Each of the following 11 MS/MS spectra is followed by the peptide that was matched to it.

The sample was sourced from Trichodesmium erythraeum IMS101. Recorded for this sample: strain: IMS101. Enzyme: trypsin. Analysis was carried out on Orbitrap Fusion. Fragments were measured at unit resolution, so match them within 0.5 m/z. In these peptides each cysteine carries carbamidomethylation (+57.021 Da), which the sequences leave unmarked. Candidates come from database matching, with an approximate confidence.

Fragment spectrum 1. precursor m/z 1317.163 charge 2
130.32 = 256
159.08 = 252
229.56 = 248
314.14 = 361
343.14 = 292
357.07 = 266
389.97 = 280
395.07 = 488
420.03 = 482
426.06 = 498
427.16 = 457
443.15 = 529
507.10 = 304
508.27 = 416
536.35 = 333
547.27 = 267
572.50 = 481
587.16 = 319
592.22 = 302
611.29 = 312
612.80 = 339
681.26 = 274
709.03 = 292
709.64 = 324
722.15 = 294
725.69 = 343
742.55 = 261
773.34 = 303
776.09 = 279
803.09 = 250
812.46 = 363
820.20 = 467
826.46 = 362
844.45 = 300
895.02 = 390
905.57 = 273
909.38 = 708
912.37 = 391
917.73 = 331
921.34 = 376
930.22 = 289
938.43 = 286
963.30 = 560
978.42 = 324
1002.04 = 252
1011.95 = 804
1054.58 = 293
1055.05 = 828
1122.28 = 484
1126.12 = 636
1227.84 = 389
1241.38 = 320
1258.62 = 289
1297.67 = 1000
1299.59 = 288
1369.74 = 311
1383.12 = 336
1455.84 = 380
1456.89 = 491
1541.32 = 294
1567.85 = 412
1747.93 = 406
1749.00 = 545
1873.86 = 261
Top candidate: EEWQQGQYESAATALEAGLGLLLR - high, 90%
Mods: none; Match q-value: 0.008; Residues the ladder does not order: E1-G6, Y8-E9, S10-A11, A12-A14, L15-E16, A17-R24
Identified fragments:
1297.67: y13
1749.00: y17 isotope
1747.93: y17
1455.84: y15
812.46: y8
1054.58: y10
938.43: y18 2+
159.08: imm(W)

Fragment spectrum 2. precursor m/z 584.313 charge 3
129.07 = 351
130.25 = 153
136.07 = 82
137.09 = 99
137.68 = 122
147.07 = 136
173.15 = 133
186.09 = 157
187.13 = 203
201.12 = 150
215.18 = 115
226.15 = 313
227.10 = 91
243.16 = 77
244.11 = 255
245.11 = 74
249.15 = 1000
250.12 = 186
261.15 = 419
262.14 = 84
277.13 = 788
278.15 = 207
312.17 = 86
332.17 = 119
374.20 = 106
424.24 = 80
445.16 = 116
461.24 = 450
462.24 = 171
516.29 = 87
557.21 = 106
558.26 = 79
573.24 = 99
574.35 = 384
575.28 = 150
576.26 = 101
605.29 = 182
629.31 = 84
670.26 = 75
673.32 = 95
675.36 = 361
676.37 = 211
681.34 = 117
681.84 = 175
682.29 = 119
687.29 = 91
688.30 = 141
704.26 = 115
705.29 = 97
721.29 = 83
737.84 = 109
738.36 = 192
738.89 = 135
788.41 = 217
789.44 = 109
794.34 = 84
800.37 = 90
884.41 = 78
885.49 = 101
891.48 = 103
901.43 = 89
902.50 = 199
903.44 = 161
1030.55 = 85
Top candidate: FELSEDKNLTISLNK - very high, 99%
Mods: none; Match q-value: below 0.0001; Residues the ladder does not order: F1-E2, S4-E5
Identified fragments:
249.15: a2
277.13: b2
461.24: y4
261.15: y2
574.35: y5
675.36: y6
129.07: y1-H2O
244.11: y2-NH3
788.41: y7
902.50: y8
738.36: y13 2+
681.84: y12 2+
462.24: y4 isotope
575.28: y5 isotope
147.07: y1
789.44: y7 isotope
374.20: y3
885.49: y8-NH3
573.24: y10 2+
516.29: y9 2+
1030.55: y9
721.29: b6
884.41: y8-H2O
243.16: y2-H2O

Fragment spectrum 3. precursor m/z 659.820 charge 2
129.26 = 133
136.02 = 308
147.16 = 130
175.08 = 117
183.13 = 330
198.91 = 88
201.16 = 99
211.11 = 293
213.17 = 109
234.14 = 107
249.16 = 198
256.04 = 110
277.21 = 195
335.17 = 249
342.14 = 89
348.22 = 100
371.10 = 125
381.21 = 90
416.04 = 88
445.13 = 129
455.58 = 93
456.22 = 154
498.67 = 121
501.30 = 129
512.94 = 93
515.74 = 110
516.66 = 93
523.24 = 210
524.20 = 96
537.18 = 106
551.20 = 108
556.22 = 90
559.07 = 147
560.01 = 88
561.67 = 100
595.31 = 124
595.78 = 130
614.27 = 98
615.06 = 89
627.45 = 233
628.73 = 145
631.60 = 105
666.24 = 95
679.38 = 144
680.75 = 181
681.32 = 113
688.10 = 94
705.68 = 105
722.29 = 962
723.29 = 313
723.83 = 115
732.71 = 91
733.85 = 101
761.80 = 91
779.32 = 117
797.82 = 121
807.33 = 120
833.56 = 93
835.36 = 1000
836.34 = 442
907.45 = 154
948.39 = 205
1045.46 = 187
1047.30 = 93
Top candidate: ASDPILGNTDGMK - very high, 99%
Mods: none; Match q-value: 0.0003; Residues the ladder does not order: A1-D3, G7-N8, T9-D10, G11-M12
Identified fragments:
835.36: y8
722.29: y7
836.34: y8 isotope
723.29: y7 isotope
335.17: y3
523.24: y10 2+
948.39: y9
1045.46: y10
456.22: a5
147.16: y1
371.10: b4
256.04: b3-H2O
551.20: y5

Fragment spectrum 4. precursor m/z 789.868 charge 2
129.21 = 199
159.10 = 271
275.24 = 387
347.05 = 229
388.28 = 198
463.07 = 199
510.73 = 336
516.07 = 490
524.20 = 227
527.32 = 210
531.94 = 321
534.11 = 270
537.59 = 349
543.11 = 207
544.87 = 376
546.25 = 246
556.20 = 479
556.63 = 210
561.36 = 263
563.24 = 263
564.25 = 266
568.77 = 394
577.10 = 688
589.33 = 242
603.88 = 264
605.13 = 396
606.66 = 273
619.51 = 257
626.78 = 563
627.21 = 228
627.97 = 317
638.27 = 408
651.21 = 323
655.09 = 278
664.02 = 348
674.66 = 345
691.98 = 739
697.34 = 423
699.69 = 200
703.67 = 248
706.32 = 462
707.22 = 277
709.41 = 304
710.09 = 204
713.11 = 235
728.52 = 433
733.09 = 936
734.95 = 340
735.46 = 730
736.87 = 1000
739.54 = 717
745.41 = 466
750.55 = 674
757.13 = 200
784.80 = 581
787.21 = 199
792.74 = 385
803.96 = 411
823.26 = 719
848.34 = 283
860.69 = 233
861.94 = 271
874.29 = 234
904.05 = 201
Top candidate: ASWEQESEEDIKK - high, 90%
Mods: none; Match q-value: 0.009; Residues the ladder does not order: A1-E6, S7-D10
Identified fragments:
275.24: y2
848.34: y7
388.28: y3

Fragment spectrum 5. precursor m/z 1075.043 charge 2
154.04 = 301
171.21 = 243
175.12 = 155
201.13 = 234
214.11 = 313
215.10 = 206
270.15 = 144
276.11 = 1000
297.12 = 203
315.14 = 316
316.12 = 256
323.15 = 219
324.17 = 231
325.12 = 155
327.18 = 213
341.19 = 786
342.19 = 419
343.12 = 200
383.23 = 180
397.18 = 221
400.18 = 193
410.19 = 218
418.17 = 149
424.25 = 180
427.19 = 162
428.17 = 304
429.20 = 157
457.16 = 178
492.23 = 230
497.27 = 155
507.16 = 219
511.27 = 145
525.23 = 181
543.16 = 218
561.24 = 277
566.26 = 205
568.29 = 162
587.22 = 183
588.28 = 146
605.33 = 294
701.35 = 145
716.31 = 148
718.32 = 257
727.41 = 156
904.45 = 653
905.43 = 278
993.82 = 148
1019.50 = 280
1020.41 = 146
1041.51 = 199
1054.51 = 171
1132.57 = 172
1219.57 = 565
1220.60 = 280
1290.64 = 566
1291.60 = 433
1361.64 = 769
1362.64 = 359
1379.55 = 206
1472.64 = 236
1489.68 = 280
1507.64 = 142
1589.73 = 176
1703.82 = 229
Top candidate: TGSSIDVQAASLDWLITDTR - very high, 99%
Mods: none; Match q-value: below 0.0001; Residues the ladder does not order: T1-I5, T17-D18
Identified fragments:
276.11: y2
1361.64: y12
904.45: y7
1290.64: y11
1219.57: y10
1291.60: y11 isotope
1362.64: y12 isotope
315.14: b4-H2O
428.17: b5-H2O
605.33: y5
1220.60: y10 isotope
1019.50: y8
1489.68: y13
905.43: y7 isotope
561.24: b6
718.32: y6
492.23: y4
1703.82: y15
543.16: b6-H2O
587.22: y5-H2O
1132.57: y9
175.12: y1
418.17: a5
1020.41: y8 isotope
701.35: y6-NH3

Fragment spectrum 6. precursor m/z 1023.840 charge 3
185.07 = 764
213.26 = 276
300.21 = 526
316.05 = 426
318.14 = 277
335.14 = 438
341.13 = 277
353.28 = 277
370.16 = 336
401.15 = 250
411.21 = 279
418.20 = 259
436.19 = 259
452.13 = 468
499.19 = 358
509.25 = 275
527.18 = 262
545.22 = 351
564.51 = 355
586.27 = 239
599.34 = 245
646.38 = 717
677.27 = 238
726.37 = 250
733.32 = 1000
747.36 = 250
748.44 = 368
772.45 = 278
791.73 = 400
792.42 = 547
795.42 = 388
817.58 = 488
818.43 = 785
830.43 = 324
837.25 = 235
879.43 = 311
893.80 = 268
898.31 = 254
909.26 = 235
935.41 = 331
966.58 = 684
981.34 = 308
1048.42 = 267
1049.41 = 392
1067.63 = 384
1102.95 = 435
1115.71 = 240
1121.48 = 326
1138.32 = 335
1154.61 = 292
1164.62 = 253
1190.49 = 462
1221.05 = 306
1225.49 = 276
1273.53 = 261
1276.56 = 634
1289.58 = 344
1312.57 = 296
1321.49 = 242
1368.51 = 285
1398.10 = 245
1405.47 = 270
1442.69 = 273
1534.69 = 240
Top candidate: IVSETTSISEVENM(ox)EKLDLSDSPITSTK - high, 90%
Mods: oxidation on M14; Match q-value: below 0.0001; Residues the ladder does not order: I1-V2, T5-I8, S9-E12, N13-K16, L17-D18, S20-D21, P23-I24, S26-K28
Identified fragments:
733.32: y7
185.07: a2
646.38: y6
1276.56: y12
300.21: b3
335.14: y3
935.41: y9
1312.57: y24-NH3 2+ or y24-H2O 2+
1368.51: b25 2+
411.21: b4-H2O
318.14: y3-NH3
213.26: b2
1048.42: y10
418.20: y4-H2O
436.19: y4
898.31: y16 2+
401.15: a4
747.36: y20 3+
1321.49: y24 2+

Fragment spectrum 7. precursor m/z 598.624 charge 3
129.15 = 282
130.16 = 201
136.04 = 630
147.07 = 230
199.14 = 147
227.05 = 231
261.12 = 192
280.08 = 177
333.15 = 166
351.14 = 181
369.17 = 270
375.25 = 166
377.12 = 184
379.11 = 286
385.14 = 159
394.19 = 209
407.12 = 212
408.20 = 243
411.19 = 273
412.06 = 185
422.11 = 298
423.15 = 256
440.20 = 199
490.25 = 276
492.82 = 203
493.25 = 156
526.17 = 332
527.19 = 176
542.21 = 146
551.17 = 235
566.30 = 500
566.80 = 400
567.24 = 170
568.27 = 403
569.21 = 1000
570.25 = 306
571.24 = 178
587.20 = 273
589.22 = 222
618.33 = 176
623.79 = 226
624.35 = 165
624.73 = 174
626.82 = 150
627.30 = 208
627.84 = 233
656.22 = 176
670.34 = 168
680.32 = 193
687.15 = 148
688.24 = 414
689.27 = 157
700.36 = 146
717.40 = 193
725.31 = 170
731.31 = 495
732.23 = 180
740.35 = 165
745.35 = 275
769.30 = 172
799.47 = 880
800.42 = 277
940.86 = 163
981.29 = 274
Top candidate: EPVNFLISYYCFNK - very high, 99%
Mods: only the fixed ones; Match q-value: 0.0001; Residues the ladder does not order: E1-P2, V3-N4, S8-Y9
Identified fragments:
569.21: b5-H2O
136.04: imm(Y)
731.31: y5
568.27: y4
570.25: b5-H2O isotope
981.29: y7
587.20: b5
408.20: y3
551.17: y4-NH3
227.05: b2
147.07: y1
407.12: b7 2+
440.20: b4
261.12: y2
732.23: y5 isotope
199.14: a2
700.36: b6

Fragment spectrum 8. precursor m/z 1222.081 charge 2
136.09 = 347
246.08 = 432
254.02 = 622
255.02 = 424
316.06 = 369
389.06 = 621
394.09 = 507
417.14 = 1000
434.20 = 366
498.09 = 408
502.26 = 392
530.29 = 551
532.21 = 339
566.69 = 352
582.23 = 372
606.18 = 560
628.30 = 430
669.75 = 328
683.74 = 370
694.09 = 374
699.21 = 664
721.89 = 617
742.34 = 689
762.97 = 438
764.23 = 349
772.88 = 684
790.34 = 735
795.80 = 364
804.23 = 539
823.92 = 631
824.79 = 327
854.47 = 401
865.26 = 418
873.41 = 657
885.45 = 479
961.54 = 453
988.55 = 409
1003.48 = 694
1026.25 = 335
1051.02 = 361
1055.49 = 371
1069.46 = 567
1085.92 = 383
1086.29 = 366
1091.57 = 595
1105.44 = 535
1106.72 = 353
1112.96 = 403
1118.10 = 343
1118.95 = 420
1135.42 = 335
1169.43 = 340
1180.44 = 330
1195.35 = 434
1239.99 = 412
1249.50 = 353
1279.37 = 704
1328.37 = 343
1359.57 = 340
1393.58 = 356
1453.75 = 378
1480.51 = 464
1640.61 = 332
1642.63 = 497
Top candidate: SWPGVYLCSNYIGGVALGDCVR - high, 90%
Mods: only the fixed ones; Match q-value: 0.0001; Residues the ladder does not order: S1-L7, Y11-I12, G13-V15, A16-L17, G18-D19, C20-R22
Identified fragments:
790.34: y7
1279.37: y12
1003.48: y10
606.18: y5
1480.51: y14
246.08: a2
434.20: y3
1393.58: y13
136.09: imm(Y)
1640.61: y15

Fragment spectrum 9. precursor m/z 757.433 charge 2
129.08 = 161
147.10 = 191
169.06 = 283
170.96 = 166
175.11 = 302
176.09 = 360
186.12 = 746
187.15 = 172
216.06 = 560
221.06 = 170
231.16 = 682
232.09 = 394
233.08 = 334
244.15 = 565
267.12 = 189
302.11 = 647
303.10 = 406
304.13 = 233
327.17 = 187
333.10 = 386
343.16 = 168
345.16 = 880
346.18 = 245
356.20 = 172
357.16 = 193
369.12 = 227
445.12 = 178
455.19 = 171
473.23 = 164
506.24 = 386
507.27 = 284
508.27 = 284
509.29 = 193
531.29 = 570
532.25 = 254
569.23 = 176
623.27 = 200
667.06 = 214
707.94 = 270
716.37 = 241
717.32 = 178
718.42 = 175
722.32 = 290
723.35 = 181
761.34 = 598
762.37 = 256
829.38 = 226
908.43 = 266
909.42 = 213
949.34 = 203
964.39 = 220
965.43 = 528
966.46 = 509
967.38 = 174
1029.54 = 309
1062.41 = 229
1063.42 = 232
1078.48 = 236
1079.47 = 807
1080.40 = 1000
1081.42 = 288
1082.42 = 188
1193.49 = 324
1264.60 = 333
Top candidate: TNIGVSIIGSGSAIPK - high, 90%
Mods: none; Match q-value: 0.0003; Residues the ladder does not order: T1-N2, I3-V5, S6-I7, G9-A13
Identified fragments:
244.15: y2
216.06: b2
1029.54: y11
716.37: y8
369.12: b4-NH3
829.38: y9
357.16: y3
147.10: y1
129.08: y1-H2O

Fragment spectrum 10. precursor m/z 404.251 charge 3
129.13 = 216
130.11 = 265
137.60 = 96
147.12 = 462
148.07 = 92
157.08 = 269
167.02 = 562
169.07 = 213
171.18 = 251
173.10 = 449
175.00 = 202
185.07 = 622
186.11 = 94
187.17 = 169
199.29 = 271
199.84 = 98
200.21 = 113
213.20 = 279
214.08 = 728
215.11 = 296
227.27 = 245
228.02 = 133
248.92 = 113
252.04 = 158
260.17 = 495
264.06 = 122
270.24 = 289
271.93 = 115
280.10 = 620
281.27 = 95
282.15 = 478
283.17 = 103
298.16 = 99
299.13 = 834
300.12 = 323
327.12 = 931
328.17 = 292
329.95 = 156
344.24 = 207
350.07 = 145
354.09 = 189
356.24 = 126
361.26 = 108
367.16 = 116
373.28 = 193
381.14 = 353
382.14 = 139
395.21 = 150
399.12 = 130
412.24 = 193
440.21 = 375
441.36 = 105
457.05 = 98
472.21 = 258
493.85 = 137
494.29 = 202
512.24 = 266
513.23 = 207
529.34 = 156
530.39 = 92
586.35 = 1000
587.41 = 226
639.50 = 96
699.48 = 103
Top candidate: VDPSILGGVIIK - very high, 99%
Mods: none; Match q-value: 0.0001; Residues the ladder does not order: V1-S4, G8-V9
Identified fragments:
586.35: y6
260.17: y2
147.12: y1
381.14: b4-H2O
512.24: b5
587.41: y6 isotope
373.28: y3
187.17: y3 2+ or a2
529.34: y5
399.12: b4
356.24: y3-NH3
699.48: y7

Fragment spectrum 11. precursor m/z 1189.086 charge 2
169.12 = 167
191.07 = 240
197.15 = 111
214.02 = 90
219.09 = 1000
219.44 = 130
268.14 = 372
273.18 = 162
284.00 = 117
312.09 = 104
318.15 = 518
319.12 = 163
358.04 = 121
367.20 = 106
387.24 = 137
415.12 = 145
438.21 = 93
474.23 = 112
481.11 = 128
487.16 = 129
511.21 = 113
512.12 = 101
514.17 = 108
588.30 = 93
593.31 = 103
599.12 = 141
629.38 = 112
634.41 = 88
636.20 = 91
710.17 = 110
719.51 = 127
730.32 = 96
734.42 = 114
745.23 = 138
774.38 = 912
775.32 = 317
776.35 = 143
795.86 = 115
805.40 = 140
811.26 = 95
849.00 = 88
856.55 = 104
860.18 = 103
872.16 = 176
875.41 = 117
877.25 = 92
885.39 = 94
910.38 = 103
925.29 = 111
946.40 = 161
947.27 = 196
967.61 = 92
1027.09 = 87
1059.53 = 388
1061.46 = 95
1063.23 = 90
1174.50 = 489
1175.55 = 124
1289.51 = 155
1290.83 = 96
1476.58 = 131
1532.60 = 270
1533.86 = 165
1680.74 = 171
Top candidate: AFVLPVAFGWDDLGDWNGLER - very high, 99%
Mods: none; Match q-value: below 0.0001; Residues the ladder does not order: A1-F2, L4-F8, G9-W10, G14-D15, G18-R21
Identified fragments:
219.09: b2
774.38: y6
318.15: b3
1174.50: y10
1059.53: y9
775.32: y6 isotope
1532.60: y13
191.07: a2
946.40: y8
1289.51: y11
1175.55: y10 isotope
474.23: y4
588.30: y5